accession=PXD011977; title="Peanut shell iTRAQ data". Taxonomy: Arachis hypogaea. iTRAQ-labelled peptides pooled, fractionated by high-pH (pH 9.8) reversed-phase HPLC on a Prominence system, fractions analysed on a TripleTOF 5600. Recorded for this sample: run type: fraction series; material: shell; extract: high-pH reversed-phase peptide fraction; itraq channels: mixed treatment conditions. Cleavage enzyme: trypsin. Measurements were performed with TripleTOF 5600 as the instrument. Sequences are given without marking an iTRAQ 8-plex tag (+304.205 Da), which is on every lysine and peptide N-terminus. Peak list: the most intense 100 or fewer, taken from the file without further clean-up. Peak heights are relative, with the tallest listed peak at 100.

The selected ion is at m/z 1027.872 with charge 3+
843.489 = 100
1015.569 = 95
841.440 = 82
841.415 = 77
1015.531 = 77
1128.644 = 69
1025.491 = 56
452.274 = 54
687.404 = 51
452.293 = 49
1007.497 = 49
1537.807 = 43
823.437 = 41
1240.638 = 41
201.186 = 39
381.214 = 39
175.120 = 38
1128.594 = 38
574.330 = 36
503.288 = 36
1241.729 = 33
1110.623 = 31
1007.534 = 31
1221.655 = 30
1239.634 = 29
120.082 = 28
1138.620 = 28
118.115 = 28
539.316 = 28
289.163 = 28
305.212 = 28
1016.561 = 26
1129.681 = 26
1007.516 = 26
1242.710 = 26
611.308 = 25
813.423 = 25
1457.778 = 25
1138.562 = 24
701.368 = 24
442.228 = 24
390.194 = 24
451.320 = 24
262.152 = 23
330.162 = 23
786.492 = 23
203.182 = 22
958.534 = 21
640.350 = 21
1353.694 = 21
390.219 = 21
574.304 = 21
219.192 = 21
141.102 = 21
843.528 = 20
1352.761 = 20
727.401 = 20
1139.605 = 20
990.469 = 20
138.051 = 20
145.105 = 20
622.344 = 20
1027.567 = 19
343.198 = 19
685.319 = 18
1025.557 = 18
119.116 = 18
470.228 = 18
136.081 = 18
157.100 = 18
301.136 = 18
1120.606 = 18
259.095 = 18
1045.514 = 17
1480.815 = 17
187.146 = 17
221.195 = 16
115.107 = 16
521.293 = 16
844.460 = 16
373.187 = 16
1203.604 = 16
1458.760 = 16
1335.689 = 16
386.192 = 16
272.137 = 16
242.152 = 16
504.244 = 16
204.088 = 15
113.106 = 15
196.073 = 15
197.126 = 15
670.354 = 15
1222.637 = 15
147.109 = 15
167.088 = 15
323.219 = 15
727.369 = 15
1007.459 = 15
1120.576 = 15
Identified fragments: 175.12 -> y1 +R; 289.16 -> y2 +N; 503.29 -> y4 +LT; 574.33 -> y5 +A; 687.40 -> y6 +L; 786.49 -> y7 +V; 843.49 -> y8 +G; 958.53 -> y9 +N(deam); 1015.57 -> y10 +G; 1128.64 -> y11 +L; 1241.73 -> y12 +I; 1457.78 -> y14 +SE; 1221.66 -> y24++; 452.27 -> b1 +F; 539.32 -> b2 +S; 640.35 -> b3 +T; 727.40 -> b4 +S; 841.44 -> b5 +N; 1138.62 -> b8 +PSI; 1239.63 -> b9 +T; 1352.76 -> b10 +L; 1480.82 -> b11 +Q; 1537.81 -> b12 +G; 272.14 -> y2-NH3; 373.19 -> y3-NH3; 1110.62 -> y11-H2O; 521.29 -> b2-H2O; 622.34 -> b3-H2O; 823.44 -> b5-H2O; 1007.52 -> b7-H2O; 1120.61 -> b8-H2O; 1222.64 -> b9-NH3; 1335.69 -> b10-NH3; 242.15 -> internal-LQ; 343.20 -> internal-TLQ; 305.21 -> cleaved tag; 113.11 -> tag reporter; 115.11 -> tag reporter; 118.12 -> tag reporter; 119.12 -> tag reporter; 1240.64 -> b9 iso1
Suggested sequence: FSTSNPSITLQGSSEILGN(deam)GVLALTNR
Estimated confidence: 85%
PTMs: deamidation on N19
Chemical formula: C126[13C]7H221N36[15N]O46
Share of listed intensity explained: 48%
Bonds covered: 22 of 26
Protein's organism: Arachis hypogaea
Precursor neutral mass: 3080.594 Da